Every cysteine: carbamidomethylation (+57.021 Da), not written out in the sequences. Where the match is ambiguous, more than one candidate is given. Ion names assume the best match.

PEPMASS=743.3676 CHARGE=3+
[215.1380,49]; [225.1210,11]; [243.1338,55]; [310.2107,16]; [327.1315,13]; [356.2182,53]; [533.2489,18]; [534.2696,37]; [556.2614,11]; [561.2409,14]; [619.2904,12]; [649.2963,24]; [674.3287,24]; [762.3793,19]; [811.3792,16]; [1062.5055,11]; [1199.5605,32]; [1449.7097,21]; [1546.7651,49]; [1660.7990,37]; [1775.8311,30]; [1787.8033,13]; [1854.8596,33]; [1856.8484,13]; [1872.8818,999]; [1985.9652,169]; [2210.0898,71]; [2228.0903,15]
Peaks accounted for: a2 = 215.1380; b2-H2O = 225.1210; b2 = 243.1338; internal PDN = 327.1315; b3 = 356.2182; y5 = 534.2696; internal PDNPH = 561.2409; y6 = 649.2963; internal PDNPHL = 674.3287; y7 = 762.3793; y9 = 1062.5055; y10 = 1199.5605; y12 = 1449.7097; y13 = 1546.7651; y14 = 1660.7990; y15 = 1775.8311; y16-H2O = 1854.8596; y16 = 1872.8818; y17 = 1985.9652; prec = 2228.0903
Shortlist:
#1 ELIPDNPHLHNWLDMAGQK (high)
Modified residues: none; Chemical formula: C99H150N28O29S; Monoisotopic mass: 2227.0844 Da; Backbone bonds with an ion: 11 of 18; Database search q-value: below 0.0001; Protein match: Urocanate hydratase (hutU, B8H2R9); Protein's organism: Caulobacter vibrioides; Neutral mass: 2227.081 Da; Order not fixed by the main ion series: E1-L2, H8-L9, N11-W12, M15-K19

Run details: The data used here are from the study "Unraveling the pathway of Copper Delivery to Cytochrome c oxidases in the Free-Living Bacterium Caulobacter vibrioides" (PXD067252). Organism: Caulobacter vibrioides NA1000. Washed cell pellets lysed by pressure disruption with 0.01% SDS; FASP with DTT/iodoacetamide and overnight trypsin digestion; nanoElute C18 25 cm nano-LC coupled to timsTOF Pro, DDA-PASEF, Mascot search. Sample details: strain: NA1000; material: whole cells. The sample was digested using trypsin. Which instrument? timsTOF Pro.